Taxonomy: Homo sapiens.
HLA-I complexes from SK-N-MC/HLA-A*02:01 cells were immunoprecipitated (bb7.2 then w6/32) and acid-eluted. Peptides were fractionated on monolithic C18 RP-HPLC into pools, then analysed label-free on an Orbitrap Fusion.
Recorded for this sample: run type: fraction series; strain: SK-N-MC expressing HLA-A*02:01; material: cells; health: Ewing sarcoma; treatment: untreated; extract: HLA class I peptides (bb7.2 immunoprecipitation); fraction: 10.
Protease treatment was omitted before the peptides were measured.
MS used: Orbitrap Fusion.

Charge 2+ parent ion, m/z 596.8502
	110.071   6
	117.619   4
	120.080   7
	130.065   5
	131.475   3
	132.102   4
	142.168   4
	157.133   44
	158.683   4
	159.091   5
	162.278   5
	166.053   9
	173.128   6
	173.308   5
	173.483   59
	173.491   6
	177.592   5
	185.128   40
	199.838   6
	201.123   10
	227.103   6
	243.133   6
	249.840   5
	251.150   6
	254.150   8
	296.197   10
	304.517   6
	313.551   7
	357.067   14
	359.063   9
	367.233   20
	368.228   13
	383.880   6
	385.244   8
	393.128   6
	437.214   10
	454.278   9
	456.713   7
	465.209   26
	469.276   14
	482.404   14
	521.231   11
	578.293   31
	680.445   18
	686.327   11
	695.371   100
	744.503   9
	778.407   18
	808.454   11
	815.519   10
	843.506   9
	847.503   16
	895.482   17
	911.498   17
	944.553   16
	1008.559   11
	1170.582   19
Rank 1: ALLSLPETHLV, very high
Mods: none
Elemental formula: C55H93N13O16
Precursor error: -0.4 ppm
Backbone bonds with an ion: 6 of 10
Protein: Nucleolar pre-ribosomal-associated protein 1 (URB1, O60287)
Position in protein: 1126-1136
Protein's organism: Homo sapiens
Neutral mass: 1191.686 Da
Order taken from the database: A1-L2, P6-E7, H9-V11
Fragment assignments:
	110.071   6 (imm H)
	117.619   4 (n/a)
	120.080   7 (n/a)
	130.065   5 (n/a)
	131.475   3 (n/a)
	132.102   4 (n/a)
	142.168   4 (n/a)
	157.133   44 (a(2))
	158.683   4 (n/a)
	159.091   5 (n/a)
	162.278   5 (n/a)
	166.053   9 (n/a)
	173.128   6 (n/a)
	173.308   5 (n/a)
	173.483   59 (n/a)
	173.491   6 (n/a)
	177.592   5 (n/a)
	185.128   40 (b(2))
	199.838   6 (n/a)
	201.123   10 (n/a)
	227.103   6 (n/a)
	243.133   6 (n/a)
	249.840   5 (n/a)
	251.150   6 (n/a)
	254.150   8 (n/a)
	296.197   10 (n/a)
	304.517   6 (n/a)
	313.551   7 (n/a)
	357.067   14 (n/a)
	359.063   9 (n/a)
	367.233   20 (b(4)-H2O)
	368.228   13 (y(3))
	383.880   6 (n/a)
	385.244   8 (b(4))
	393.128   6 (n/a)
	437.214   10 (n/a)
	454.278   9 (n/a)
	456.713   7 (n/a)
	465.209   26 (internal PETH)
	469.276   14 (y(4))
	482.404   14 (n/a)
	521.231   11 (n/a)
	578.293   31 (internal PETHL)
	680.445   18 (n/a)
	686.327   11 (n/a)
	695.371   100 (y(6))
	744.503   9 (n/a)
	778.407   18 (n/a)
	808.454   11 (y(7))
	815.519   10 (n/a)
	843.506   9 (n/a)
	847.503   16 (n/a)
	895.482   17 (y(8))
	911.498   17 (n/a)
	944.553   16 (n/a)
	1008.559   11 (n/a)
	1170.582   19 (n/a)